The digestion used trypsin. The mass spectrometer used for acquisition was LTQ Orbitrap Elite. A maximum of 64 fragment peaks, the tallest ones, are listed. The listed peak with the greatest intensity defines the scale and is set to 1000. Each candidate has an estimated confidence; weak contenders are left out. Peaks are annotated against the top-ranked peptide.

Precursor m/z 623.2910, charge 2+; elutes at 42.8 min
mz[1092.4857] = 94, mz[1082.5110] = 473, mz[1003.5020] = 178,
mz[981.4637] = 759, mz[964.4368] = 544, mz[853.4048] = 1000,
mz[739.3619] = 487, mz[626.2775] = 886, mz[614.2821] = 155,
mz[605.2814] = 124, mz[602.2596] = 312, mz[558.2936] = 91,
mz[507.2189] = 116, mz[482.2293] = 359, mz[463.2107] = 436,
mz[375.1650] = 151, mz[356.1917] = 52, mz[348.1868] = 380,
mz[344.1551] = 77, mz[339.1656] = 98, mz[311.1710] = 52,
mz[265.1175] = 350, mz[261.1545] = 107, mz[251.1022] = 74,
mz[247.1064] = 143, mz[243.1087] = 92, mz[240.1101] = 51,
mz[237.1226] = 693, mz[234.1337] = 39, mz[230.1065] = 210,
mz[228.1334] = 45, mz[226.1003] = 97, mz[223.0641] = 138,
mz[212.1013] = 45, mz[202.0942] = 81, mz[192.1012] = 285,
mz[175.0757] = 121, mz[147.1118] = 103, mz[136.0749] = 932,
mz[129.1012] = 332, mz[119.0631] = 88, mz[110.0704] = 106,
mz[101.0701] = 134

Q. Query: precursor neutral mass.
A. Neutral mass: 1244.567 Da; formula: (m/z − 1.00728) × 2.

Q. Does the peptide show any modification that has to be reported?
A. No, none to report.

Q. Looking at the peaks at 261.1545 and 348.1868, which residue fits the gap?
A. The spacing of 87.0323 matches serine (S), whose residue mass is 87.0320.

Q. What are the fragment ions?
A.
y1+	147.1118
y2+	261.1545
y3+	348.1868
y4+	463.2107
y5+	626.2775
y6+	739.3619
y7+	853.4048
y8+	981.4637
y9+	1082.5110
b2+	265.1175
b4+	507.2189
y1-H2O+	129.1012
y8-NH3+	964.4368
y8-H2O++	482.2293
b2-H2O+	247.1064
b3-H2O+	375.1650
a2+	237.1226
p-H2O++	614.2821
int NL	228.1334
int QN	243.1087
int TQN	344.1551
int QNL	356.1917
imm. Q	101.0701
imm. Y	136.0749

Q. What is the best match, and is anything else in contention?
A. YTQNLYDSNK
Reliability: 99%
Alternatives: none

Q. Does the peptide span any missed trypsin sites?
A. Zero.